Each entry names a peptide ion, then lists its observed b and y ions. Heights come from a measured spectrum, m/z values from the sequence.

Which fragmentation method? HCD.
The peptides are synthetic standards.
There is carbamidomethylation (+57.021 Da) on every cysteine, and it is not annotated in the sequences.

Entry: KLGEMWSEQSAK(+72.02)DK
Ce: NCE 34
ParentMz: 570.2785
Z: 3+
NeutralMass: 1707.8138
productMz: [620.325,147.113,462.256,533.293,748.384,559.291,262.140,745.370,964.458,961.445,428.250,832.402,877.426,242.186,373.189]
relInt: [1000,469,456,426,392,340,332,323,212,196,164,148,136,64,56]
ann: ["y5","y1","y3","y4","y6","b5","y2","b6","y8","b8","b4","b7","y7","b2","b6^2"]

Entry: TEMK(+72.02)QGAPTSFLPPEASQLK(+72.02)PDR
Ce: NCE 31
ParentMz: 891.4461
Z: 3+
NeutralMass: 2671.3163
productMz: [655.341,1309.675,387.199,818.371,175.119,1212.622,606.815,231.098,587.315,915.489,690.313,1115.569,562.254,458.216,986.527,747.334,552.255,700.399,1363.656,785.417,1250.572,1016.472,290.146,1143.570,843.906,409.689,1103.504,350.703,1422.759,711.883,362.138,1557.762,1249.610,682.332,1043.512,922.940,963.502]
relInt: [1000,583,395,325,220,181,137,121,97,92,90,85,76,75,72,55,46,31,28,26,26,25,23,20,17,15,14,13,13,10,8,7,6,5,3,2,2]
ann: ["y11^2","y11","y3","b7","y1","y10","y10^2","b2","y4","y7","b5","y9","b4","b8^2","y8","b6","b10^2","y5","b12","y13^2","b11","b9","y2","b20^2","b15^2","b7^2","b10","y5^2","y12","y12^2","b3","b14","b22^2","b12^2","b19^2","b17^2","y17^2"]

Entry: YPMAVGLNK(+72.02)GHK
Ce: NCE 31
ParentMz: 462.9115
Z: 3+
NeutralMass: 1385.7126
productMz: [825.458,655.352,498.285,612.332,563.805,462.767,341.193,413.233,995.563,541.309,924.526,261.123,147.113,284.172,328.180,619.291,768.436,384.722,1126.604,271.158,392.164,562.269,732.375,846.418,523.771,1046.534,142.589]
relInt: [1000,638,585,544,506,492,444,405,381,371,340,273,247,169,157,155,154,94,81,72,55,37,25,8,7,3,2]
ann: ["y7","y5","y9^2","y11^2","y10^2","y8^2","y3","y7^2","y9","y4","y8","b2","y1","y2","y5^2","b6","y6","y6^2","y10","y4^2","b3","b5","b7","b8","b9^2","b9","y2^2"]

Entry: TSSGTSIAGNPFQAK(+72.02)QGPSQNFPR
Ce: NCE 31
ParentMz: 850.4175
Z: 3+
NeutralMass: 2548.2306
productMz: [902.448,845.426,272.172,423.217,419.240,837.423,533.283,634.304,175.119,451.728,876.406,333.140,1030.506,189.087,661.342,1015.016,276.119,748.374,1230.623,267.145,521.220,973.458,762.363,901.439]
relInt: [1000,871,812,360,348,314,273,255,248,228,197,166,145,136,124,85,69,66,50,46,45,41,37,21]
ann: ["y8","y7","y2","y7^2","y3","y14^2","y4","b7","y1","y8^2","b10","b4","y9","b2","y5","y18^2","b3","y6","y10","y4^2","b6","b11","b9","b18^2"]

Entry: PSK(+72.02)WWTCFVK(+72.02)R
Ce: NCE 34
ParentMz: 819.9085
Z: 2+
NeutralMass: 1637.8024
productMz: [385.208,175.119,571.287,375.235,621.372,474.303,185.092,757.367,627.808,858.414]
relInt: [1000,729,411,370,280,225,184,90,69,39]
ann: ["b3","y1","b4","y2","y4","y3","b2","b5","y8^2","b6"]

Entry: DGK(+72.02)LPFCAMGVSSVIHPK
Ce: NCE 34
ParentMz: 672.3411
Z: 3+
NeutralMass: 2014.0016
productMz: [373.172,923.531,767.441,244.166,381.224,1054.571,1125.609,147.113,821.926,486.256,866.509,494.309,173.056,680.409]
relInt: [1000,368,329,301,177,164,129,120,92,86,70,62,45,38]
ann: ["b3","y9","y7","y2","y3","y10","y11","y1","y15^2","b4","y8","y4","b2","y6"]

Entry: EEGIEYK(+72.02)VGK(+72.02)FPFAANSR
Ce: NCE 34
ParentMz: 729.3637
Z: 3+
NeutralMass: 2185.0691
productMz: [762.389,518.268,175.119,909.458,665.337,381.698,1166.595,447.231,733.394,1020.488,721.304,761.377,259.092,1265.664,921.420,376.194,316.114,1109.574]
relInt: [1000,261,256,227,210,203,143,106,80,73,72,62,59,54,51,47,46,40]
ann: ["y7","y5","y1","y8","y6","y7^2","y10","y4","y12^2","b8","b6","b12^2","b2","y11","b7","y3","b3","y9"]

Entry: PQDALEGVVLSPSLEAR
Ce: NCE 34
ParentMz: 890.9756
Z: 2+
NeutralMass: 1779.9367
productMz: [1127.642,341.146,1256.684,971.552,412.183,872.484,759.400,226.119,1369.769,672.367,175.119,1555.833,246.156,525.267,654.309,1070.620,1440.806,711.331,810.399,909.468,375.199]
relInt: [1000,798,730,729,696,498,453,443,359,344,296,275,223,167,158,157,154,99,94,52,37]
ann: ["y11","b3","y12","y9","b4","y8","y7","b2","y13","y6","y1","y15","y2","b5","b6","y10","y14","b7","b8","b9","y3"]

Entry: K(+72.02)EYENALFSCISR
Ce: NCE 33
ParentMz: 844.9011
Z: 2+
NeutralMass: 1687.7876
productMz: [175.119,330.166,441.729,493.229]
relInt: [1000,141,124,46]
ann: ["y1","b2","y7^2","b3"]

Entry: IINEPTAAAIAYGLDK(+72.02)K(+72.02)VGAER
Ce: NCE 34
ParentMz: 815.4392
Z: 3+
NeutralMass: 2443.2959
productMz: [175.119,432.220,531.289,1046.548,1216.653,227.175,931.521,731.405,1379.717,881.473,341.218,375.199,470.261,1450.754,304.162,466.264]
relInt: [1000,902,769,631,508,416,413,324,290,284,238,224,170,167,114,104]
ann: ["y1","y4","y5","y8","y10","b2","y7","y6","y11","b9","b3","y3","b4","y12","y2","y7^2"]